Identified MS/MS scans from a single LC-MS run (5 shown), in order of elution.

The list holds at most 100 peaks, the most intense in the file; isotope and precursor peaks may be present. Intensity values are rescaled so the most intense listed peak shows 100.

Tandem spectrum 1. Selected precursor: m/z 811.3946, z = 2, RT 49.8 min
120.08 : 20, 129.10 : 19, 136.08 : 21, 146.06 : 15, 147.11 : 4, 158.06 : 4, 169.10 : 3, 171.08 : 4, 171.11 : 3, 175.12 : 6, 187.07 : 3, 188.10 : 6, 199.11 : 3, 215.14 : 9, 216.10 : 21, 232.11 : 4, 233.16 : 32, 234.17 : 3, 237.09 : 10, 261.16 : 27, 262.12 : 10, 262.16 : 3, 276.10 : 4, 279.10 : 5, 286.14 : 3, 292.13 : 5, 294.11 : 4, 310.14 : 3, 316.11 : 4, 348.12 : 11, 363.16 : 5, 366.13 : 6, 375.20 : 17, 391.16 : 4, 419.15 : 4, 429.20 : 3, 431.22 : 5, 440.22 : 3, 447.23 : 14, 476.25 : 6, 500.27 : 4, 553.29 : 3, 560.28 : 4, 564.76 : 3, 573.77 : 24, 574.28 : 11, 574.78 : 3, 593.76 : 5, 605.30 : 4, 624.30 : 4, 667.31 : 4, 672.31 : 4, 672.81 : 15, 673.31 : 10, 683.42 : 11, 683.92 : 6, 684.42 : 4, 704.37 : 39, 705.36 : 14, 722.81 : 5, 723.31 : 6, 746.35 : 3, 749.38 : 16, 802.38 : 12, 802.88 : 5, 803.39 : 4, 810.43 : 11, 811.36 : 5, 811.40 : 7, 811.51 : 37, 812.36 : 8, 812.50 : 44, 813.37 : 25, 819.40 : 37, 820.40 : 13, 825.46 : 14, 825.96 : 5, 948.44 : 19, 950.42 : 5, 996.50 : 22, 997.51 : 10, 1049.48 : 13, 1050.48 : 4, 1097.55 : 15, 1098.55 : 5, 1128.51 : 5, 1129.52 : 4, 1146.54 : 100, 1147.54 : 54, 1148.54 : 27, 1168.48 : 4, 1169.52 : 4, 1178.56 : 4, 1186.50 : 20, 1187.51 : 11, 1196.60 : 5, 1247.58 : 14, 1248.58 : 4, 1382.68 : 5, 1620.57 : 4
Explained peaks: 175.12: y1 +R, 447.23: y4 +GQS, 704.37: y7 +GSL, 819.40: y8 +N(+0.98), 948.44: y9 +E, 1049.48: y10 +T, 1146.54: y11 +P, 573.77: y11^2+, 1247.58: y12 +T, 624.30: y12^2+, 261.16: b2 +LF, 375.20: b3 +N, 476.25: b4 +T, 564.76: y11-H2O^2+, 672.31: y13-H2O^2+, 672.81: y13-NH3^2+, 233.16: a2, 802.38: precursor-H2O^2+, 811.40: precursor^2+, 171.11: internal LG, 188.10: internal NT-CO, 199.11: internal TP, 216.10: internal NT, 262.12: internal FN, 363.16: internal FNT, 429.20: internal TPTE, 120.08: imm. F, 234.17: a2 M+1, 574.28: y11^2+ M+1, 574.78: y11^2+ M+2, 673.31: y13-NH3^2+ M+1, 802.88: precursor-H2O^2+ M+1, 820.40: y8 M+1, 1050.48: y10 M+1, 1147.54: y11 M+1, 1148.54: y11 M+2, 1248.58: y12 M+1
Sequence: LFNTPTEN(+0.98)GSLGQSR 99%
Chemical formula: C68H108N20O26
Precursor error: +0.2 ppm
Matched intensity: 53%
Protein's organism: Homo sapiens
Measured neutral mass: 1620.775 Da

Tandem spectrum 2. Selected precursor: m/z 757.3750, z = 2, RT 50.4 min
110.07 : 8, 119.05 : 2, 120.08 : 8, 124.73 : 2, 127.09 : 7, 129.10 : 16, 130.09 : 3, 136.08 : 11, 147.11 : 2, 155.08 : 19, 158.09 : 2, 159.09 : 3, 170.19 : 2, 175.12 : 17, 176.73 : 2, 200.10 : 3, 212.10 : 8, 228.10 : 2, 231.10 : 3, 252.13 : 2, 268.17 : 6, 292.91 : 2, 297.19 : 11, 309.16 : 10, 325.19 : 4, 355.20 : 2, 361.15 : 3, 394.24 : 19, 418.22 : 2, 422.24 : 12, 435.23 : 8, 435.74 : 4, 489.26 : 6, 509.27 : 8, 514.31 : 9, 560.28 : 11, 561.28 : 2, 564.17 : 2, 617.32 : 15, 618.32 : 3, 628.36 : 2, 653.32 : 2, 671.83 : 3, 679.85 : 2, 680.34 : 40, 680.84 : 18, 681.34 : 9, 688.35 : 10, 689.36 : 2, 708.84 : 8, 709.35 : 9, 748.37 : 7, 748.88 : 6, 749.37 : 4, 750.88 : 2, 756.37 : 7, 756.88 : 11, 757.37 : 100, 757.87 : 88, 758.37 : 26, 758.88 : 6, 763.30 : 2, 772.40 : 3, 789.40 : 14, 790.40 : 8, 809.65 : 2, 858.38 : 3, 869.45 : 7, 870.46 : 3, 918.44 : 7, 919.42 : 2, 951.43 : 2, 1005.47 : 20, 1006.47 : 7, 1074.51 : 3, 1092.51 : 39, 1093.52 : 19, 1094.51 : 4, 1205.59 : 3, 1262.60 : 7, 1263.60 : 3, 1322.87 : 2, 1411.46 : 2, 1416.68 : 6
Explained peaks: 175.12: y1 +R, 418.22: y3 +GW, 489.26: y4 +A, 617.32: y6 +GA, 688.35: y7 +A, 789.40: y8 +T, 918.44: y9 +Q(+0.98), 1005.47: y10 +S, 1092.51: y11 +S, 1205.59: y12 +L, 1262.60: y13 +G, 680.34: y14^2+ +P, 1416.68: y15 +G, 708.84: y15^2+, 155.08: b2 +PG, 252.13: b3 +P, 309.16: b4 +G, 422.24: b5 +L, 509.27: b6 +S, 158.09: y1-NH3, 127.09: a2, 394.24: a5, 748.37: precursor-H2O^2+, 757.37: precursor^2+, 200.10: internal AGA, 212.10: internal GPG, 231.10: internal Q(+0.98)T, 268.17: internal PGL, 325.19: internal GPGL, 355.20: internal PGLS, 159.09: imm. W, 680.84: y14^2+ M+1, 681.34: y14^2+ M+2, 689.36: y7 M+1, 709.35: y15^2+ M+1, 757.87: precursor^2+ M+1, 758.37: precursor^2+ M+2, 758.88: precursor^2+ M+3, 790.40: y8 M+1, 1093.52: y11 M+1, 1094.51: y11 M+2, 1263.60: y13 M+1
Sequence: PGPGLSSQ(+0.98)TAGAAGWR 99%
Chemical formula: C65H100N20O22
Precursor error: +2.2 ppm
Matched intensity: 76%
Protein's organism: Homo sapiens
Measured neutral mass: 1512.735 Da

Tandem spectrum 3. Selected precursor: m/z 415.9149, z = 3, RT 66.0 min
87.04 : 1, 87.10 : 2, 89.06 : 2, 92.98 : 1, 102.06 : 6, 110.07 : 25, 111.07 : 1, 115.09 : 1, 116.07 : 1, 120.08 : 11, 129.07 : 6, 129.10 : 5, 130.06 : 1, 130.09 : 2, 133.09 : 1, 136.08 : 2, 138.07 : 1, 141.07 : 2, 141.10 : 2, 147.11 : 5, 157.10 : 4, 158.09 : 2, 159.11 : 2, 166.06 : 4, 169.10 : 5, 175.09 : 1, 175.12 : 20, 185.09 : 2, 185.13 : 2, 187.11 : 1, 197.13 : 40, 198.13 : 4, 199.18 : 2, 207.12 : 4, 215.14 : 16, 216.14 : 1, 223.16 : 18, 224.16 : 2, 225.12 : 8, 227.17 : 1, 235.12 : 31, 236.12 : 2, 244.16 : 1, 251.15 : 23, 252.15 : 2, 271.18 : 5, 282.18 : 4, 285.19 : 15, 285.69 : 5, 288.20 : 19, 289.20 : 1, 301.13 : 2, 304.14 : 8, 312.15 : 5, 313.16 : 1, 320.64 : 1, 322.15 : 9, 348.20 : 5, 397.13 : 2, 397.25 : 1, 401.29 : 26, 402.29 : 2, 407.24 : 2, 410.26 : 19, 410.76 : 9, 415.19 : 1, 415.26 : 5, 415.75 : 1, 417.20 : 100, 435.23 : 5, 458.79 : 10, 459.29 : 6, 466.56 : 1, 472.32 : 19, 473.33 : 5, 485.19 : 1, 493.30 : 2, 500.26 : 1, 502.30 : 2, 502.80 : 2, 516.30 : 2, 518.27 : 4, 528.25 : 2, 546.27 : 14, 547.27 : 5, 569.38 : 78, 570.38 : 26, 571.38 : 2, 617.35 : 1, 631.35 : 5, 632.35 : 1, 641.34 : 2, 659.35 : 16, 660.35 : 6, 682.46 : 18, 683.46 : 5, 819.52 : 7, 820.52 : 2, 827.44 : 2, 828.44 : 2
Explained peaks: 175.12: y1 +R, 288.20: y2 +I, 401.29: y3 +L, 472.32: y4 +A, 569.38: y5 +P, 285.19: y5^2+, 682.46: y6 +L, 819.52: y7 +H, 410.26: y7^2+, 458.79: y8^2+ +P, 502.30: y9^2+ +S, 158.09: y1-NH3, 271.18: y2-NH3, 493.30: y9-H2O^2+, 225.12: b2-H2O, 312.15: b3-H2O, 546.27: b5-H2O, 659.35: b6-H2O, 827.44: b8-H2O, 102.06: a1, 215.14: a2, 141.10: internal PA-CO, 157.10: internal SP-CO, 169.10: internal PA, 185.09: internal SP, 185.13: internal AL, 199.18: internal LI-CO, 207.12: internal PH-CO, 223.16: internal HL-CO, 227.17: internal LI, 235.12: internal PH, 251.15: internal HL, 282.18: internal LPA, 304.14: internal SPH-H2O, 322.15: internal SPH, 348.20: internal PHL, 435.23: internal LSPH, 110.07: imm. H, 111.07: imm. H M+1, 216.14: a2 M+1, 224.16: internal HL-CO M+1, 236.12: internal PH M+1, 252.15: internal HL M+1, 285.69: y5^2+ M+1, 289.20: y2 M+1, 313.16: b3-H2O M+1, 402.29: y3 M+1, 410.76: y7^2+ M+1, 459.29: y8^2+ M+1, 473.33: y4 M+1, 502.80: y9^2+ M+1, 547.27: b5-H2O M+1, 570.38: y5 M+1, 571.38: y5 M+2, 660.35: b6-H2O M+1, 683.46: y6 M+1, 820.52: y7 M+1, 828.44: b8-H2O M+1
Sequence: ELSPHLPALIR 99%
Chemical formula: C57H96N16O15
Precursor error: -1.0 ppm
Matched intensity: 70%
Protein's organism: Homo sapiens
Measured neutral mass: 1244.723 Da

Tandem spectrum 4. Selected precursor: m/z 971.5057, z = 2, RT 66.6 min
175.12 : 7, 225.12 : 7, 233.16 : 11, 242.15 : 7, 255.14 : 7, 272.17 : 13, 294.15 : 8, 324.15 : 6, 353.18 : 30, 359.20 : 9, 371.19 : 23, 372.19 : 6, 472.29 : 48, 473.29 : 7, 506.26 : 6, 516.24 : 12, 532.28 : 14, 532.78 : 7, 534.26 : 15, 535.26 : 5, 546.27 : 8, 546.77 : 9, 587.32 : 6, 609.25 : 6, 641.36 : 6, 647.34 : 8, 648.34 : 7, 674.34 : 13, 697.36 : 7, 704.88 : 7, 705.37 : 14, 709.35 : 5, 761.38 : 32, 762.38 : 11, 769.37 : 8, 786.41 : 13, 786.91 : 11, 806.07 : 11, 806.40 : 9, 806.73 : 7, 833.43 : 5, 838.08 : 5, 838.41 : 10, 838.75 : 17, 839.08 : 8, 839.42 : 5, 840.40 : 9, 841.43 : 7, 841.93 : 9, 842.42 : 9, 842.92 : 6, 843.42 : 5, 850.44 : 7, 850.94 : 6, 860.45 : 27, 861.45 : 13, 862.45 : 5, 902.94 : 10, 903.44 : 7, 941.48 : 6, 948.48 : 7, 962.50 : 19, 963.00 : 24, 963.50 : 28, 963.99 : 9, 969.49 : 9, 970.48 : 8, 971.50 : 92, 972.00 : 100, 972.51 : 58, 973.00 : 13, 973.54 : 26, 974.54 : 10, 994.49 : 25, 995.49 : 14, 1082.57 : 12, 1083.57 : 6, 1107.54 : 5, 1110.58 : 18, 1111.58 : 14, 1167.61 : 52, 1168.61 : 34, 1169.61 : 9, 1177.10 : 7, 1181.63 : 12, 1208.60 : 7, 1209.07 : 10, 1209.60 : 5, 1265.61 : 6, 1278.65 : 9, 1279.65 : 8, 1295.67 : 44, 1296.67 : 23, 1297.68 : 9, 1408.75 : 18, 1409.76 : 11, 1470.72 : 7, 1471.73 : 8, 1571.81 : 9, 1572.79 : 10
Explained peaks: 175.12: y1 +R, 272.17: y2 +P, 359.20: y3 +S, 472.29: y4 +L, 587.32: y5 +D, 674.34: y6 +S, 761.38: y7 +S, 860.45: y8 +V, 973.54: y9 +L, 1110.58: y10 +H, 1167.61: y11 +G, 1295.67: y12 +Q, 1408.75: y13 +L, 704.88: y13^2+, 1571.81: y14 +Y, 786.41: y14^2+, 850.44: y15^2+ +Q, 371.19: b3 +ELQ, 534.26: b4 +Y, 647.34: b5 +L, 969.49: b8 +QGH, 1082.57: b9 +L, 1181.63: b10 +V, 1470.72: b13 +SSD, 255.14: y2-NH3, 1278.65: y12-NH3, 841.43: y15-H2O^2+, 841.93: y15-NH3^2+, 225.12: b2-H2O, 353.18: b3-H2O, 516.24: b4-H2O, 506.26: a4, 941.48: a8, 962.50: precursor-H2O^2+, 971.50: precursor^2+, 242.15: internal LQ, 372.19: b3 M+1, 473.29: y4 M+1, 535.26: b4 M+1, 648.34: b5 M+1, 762.38: y7 M+1, 786.91: y14^2+ M+1, 850.94: y15^2+ M+1, 861.45: y8 M+1, 862.45: y8 M+2, 963.00: precursor-H2O^2+ M+1, 963.50: precursor-H2O^2+ M+2, 970.48: b8 M+1, 972.00: precursor^2+ M+1, 972.51: precursor^2+ M+2, 973.00: precursor^2+ M+3, 974.54: y9 M+1, 1083.57: b9 M+1, 1111.58: y10 M+1, 1168.61: y11 M+1, 1169.61: y11 M+2, 1279.65: y12-NH3 M+1, 1296.67: y12 M+1, 1297.68: y12 M+2, 1409.76: y13 M+1, 1471.73: b13 M+1
Sequence: ELQYLQGHLVSSDLSPR 99%
Chemical formula: C85H136N24O28
Precursor error: +0.6 ppm
Matched intensity: 76%
Protein's organism: Homo sapiens
Measured neutral mass: 1940.997 Da

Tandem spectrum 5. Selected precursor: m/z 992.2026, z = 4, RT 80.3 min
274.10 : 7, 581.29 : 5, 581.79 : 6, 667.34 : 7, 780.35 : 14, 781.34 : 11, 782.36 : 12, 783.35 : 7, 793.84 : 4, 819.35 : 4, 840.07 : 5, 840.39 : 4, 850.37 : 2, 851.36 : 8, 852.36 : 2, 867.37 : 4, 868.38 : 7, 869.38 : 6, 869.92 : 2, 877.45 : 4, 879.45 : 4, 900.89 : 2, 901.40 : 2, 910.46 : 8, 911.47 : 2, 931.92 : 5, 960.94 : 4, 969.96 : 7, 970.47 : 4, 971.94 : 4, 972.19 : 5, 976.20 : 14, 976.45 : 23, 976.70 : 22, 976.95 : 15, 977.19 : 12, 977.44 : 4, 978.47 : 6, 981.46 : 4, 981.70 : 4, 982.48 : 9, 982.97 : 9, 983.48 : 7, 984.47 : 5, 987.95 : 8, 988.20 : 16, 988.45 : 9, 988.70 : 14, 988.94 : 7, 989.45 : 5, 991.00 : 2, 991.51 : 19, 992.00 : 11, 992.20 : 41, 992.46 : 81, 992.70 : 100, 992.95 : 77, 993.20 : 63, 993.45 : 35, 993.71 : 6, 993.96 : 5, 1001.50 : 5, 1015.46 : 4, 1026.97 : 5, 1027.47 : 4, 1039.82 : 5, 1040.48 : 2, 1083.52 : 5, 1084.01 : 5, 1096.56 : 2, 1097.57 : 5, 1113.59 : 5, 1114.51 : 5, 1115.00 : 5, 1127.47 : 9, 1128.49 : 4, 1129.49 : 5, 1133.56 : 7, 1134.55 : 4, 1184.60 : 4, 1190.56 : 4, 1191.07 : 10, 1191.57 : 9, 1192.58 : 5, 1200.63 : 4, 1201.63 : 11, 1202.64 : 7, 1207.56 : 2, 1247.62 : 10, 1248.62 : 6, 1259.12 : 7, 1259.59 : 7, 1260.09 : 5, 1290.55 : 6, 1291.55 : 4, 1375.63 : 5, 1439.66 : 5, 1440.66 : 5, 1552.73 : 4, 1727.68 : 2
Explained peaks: 667.34: y5, 782.36: y6 +D, 910.46: y7 +K, 581.29: y9^2+ +NH, 1439.66: y11 +YD, 1552.73: y12 +L, 869.92: y13^2+ +W, 1026.97: y16^2+ +DAQ, 1083.52: y17^2+ +L, 1190.56: y19^2+ +DV, 1259.12: y20^2+ +H, 850.37: b8, 793.84: b14^2+, 851.36: b15^2+ +D, 900.89: b16^2+ +V, 1114.51: b20^2+, 960.94: y15-NH3^2+, 976.20: precursor-CH4SO^4+, 987.95: precursor-NH3^4+, 992.20: precursor^4+, 581.79: y9^2+ M+1, 911.47: y7 M+1, 976.45: precursor-CH4SO^4+ M+1, 976.70: precursor-CH4SO^4+ M+2, 976.95: precursor-CH4SO^4+ M+3, 988.20: precursor-NH3^4+ M+1, 988.45: precursor-NH3^4+ M+2, 988.70: precursor-NH3^4+ M+3, 992.46: precursor^4+ M+1, 992.70: precursor^4+ M+2, 992.95: precursor^4+ M+3, 1027.47: y16^2+ M+1, 1191.07: y19^2+ M+1, 1191.57: y19^2+ M+2, 1440.66: y11 M+1
Sequence: SGVM(+15.99)SEKDHMVTMHDVLDAQWLYDNHKDESYLR 95%
Chemical formula: C170H257N47O57S3
Precursor error: -0.1 ppm
Matched intensity: 54%
Protein's organism: Homo sapiens
Measured neutral mass: 3964.781 Da

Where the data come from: The sample under study is from Homo sapiens. Proteins were cut into peptides with trypsin. MS/MS fragmentation: HCD.